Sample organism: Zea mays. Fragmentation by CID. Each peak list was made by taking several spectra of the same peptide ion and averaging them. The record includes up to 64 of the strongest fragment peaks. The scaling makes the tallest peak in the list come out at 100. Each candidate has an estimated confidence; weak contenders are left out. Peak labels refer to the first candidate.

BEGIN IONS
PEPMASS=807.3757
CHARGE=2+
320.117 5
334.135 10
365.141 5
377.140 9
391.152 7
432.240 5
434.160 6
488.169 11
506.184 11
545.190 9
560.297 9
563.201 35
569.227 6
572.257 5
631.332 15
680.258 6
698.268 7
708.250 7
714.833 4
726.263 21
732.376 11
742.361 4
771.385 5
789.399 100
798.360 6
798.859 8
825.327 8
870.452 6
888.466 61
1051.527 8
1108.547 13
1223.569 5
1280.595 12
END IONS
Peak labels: internal FGD at 320.117, b3+ at 334.135, internal GFGD at 377.140, b4+ at 391.152, y4+ at 432.240, b5-H2O+ at 488.169, b5+ at 506.184, b6-H2O+ at 545.190, y5+ at 560.297, b6+ at 563.201, y6+ at 631.332, a7+ at 698.268, b7-H2O+ at 708.250, b7+ at 726.263, y7+ at 732.376, y8-H2O+ at 771.385, y8+ at 789.399, precursor-H2O++ at 798.360, precursor-H2O++ isotope at 798.859, b8+ at 825.327, y9-H2O+ at 870.452, y9+ at 888.466, y10+ at 1051.527, y11+ at 1108.547, y12+ at 1223.569, y13+ at 1280.595
Proposed sequence: [+42.0106]-SGFGDGYVGTAQDAVK (very high)
Modified residues: acetylation on the N-terminus | Theoretical neutral mass: 1612.7369 Da | Share of listed intensity explained: 92% | Backbone bonds with an ion: 10 of 15 | Stretches of unproven order: S1-F3, D13-K16